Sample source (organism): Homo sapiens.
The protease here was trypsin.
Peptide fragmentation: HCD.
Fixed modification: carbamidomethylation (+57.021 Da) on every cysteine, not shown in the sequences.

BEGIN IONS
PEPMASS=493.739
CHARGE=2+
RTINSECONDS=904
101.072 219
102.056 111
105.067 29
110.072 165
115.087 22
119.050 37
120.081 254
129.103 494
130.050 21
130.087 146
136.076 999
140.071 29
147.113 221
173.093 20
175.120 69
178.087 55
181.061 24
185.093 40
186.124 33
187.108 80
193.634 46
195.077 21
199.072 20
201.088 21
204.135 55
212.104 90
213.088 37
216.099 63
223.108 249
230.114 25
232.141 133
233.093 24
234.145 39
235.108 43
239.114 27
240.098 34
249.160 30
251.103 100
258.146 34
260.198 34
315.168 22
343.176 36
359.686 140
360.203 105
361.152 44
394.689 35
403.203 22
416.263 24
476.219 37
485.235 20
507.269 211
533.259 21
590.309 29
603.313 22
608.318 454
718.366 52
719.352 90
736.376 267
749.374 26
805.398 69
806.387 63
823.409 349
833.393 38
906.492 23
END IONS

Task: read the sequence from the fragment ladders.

Precursor m/z = 493.739, charge = 2+, neutral mass = 985.463 Da.

From a start of water plus a proton (19.018), the y ions read from the C-terminal end:
y1 147.113: +128.095 = K
y2 204.135: +57.022 = G
y ion 608.318: +404.183 = a stretch that the mass alone does not identify
y ion 736.376: +128.058 = Q
y ion 823.409: +87.033 = S
Intact peptide (MH+) less the final y ion: 163.06 = Y

Partial sequence: YSQ(404.183 Da)GK.

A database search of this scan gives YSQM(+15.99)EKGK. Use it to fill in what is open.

Gap 404.183 -> M(+15.99)EK (404.173)
The whole peptide comes to 985.454 Da, against 985.463 measured.

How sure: 0.99
Ions assigned:
147.113,y1
204.135,y2
608.318,y5
736.376,y6
823.409,y7
251.103,b2
129.103,y1-H2O
130.087,y1-NH3
186.124,y2-H2O
187.108,y2-NH3
590.309,y5-H2O
718.366,y6-H2O
719.352,y6-NH3
359.686,y6-H2O++
805.398,y7-H2O
806.387,y7-NH3
403.203,y7-H2O++
233.093,b2-H2O
361.152,b3-H2O
223.108,a2
216.099,internal-SQ
258.146,internal-EK
315.168,internal-EKG
101.072,imm(Q)
102.056,imm(E)
136.076,imm(Y)